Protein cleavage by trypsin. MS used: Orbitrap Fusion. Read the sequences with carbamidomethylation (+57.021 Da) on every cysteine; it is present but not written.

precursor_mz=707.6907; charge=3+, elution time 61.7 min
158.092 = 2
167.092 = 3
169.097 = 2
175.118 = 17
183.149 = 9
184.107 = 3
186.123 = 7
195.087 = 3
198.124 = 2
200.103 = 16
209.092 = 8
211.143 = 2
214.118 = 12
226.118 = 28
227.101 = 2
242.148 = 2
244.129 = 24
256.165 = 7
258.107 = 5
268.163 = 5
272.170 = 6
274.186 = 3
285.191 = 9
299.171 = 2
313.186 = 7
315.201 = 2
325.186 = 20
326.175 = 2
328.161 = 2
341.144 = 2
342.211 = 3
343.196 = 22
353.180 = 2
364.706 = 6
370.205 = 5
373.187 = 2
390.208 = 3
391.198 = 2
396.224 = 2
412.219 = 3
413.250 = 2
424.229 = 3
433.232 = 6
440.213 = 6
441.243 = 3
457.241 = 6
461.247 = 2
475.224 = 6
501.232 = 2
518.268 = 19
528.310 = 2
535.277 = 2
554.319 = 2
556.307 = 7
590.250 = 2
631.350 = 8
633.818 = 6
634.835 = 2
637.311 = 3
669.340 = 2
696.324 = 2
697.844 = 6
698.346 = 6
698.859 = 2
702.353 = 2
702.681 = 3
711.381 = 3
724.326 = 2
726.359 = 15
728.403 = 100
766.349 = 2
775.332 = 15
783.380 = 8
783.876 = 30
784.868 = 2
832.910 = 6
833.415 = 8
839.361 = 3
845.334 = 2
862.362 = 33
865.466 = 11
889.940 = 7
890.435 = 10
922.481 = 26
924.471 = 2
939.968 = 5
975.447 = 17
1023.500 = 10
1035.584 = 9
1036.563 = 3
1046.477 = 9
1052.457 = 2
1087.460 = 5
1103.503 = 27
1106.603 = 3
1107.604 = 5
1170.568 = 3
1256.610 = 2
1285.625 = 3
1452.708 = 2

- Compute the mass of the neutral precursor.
  A neutral mass of 2120.050 Da follows from (m/z − 1.00728) × 3.

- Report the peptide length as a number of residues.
  A total of 22 residues.

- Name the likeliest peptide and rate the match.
  DKVNVNGGACALGHPIGASGAR (prob. 99%)

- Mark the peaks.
  175.12 y1
390.21 y4
461.25 y5
518.27 y6
631.35 y7
728.40 y8
364.71 y8++
865.47 y9
433.23 y9++
922.48 y10
1106.60 y12
633.82 y13++
669.34 y14++
697.84 y15++
726.36 y16++
783.38 y17++
832.91 y18++
889.94 y19++
244.13 b2
343.20 b3
457.24 b4
556.31 b5
1256.61 b13
158.09 y1-NH3
373.19 y4-NH3
711.38 y8-NH3
424.23 y9-H2O++
226.12 b2-H2O
227.10 b2-NH3
325.19 b3-H2O
326.18 b3-NH3
440.21 b4-NH3
315.20 a3
528.31 a5
167.09 int(GH-CO)
183.15 int(PI-CO)
186.12 int(VN-CO)
195.09 int(GH)
211.14 int(PI)
214.12 int(VN)
242.15 int(ALG)
268.16 int(PIG)
313.19 int(VNV)
328.16 int(NVN)
342.21 int(KVN)
698.35 y15++ 13C
833.42 y18++ 13C
890.44 y19++ 13C

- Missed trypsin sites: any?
  Number missed: 1, directly after K2.

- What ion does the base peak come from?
  Ion: y8. m/z: 728.403. Corresponds to the last 8 residues (PIGASGAR), charge 1+.

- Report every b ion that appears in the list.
  b2, b3, b4, b5 and b13.